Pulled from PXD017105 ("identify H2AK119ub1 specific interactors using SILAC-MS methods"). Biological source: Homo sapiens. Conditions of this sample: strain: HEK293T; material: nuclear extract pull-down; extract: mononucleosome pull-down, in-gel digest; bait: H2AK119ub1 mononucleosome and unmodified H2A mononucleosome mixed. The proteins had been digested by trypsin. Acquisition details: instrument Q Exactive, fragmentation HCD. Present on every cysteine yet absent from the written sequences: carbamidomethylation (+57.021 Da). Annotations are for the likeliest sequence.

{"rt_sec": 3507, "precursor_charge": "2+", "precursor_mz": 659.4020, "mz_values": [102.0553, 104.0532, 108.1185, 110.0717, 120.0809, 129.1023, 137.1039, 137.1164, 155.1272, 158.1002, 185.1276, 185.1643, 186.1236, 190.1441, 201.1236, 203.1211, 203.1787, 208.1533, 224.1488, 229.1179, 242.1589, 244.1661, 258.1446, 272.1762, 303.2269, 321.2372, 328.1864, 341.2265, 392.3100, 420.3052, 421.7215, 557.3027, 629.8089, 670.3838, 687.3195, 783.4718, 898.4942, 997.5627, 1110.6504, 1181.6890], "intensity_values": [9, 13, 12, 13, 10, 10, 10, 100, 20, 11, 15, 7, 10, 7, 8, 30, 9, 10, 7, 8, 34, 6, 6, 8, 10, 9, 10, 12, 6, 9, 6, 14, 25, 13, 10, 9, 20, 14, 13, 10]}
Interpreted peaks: {"102.0553": "imm(E)", "137.1164": "y1-18", "155.1272": "y1", "190.1441": "b2-18", "208.1533": "b2", "224.1488": "y2-18", "242.1589": "y2", "303.2269": "b3-18", "321.2372": "b3", "328.1864": "int LVD", "341.2265": "y3", "392.3100": "a4", "420.3052": "b4", "557.3027": "y5", "670.3838": "y6", "783.4718": "y7", "898.4942": "y8", "997.5627": "y9", "1110.6504": "y10", "1181.6890": "y11"}
Plausible peptides:
1. K(+8)ALVDILSEVSK(+8) [0.99]
Formula: C46[13C]12H104N10[15N]4O19 | Calculated mass: 1316.7886 Da | Error: +0.6 ppm | From protein: Myb-binding protein 1A (MYBBP1A, Q9BQG0) | Location: 179-190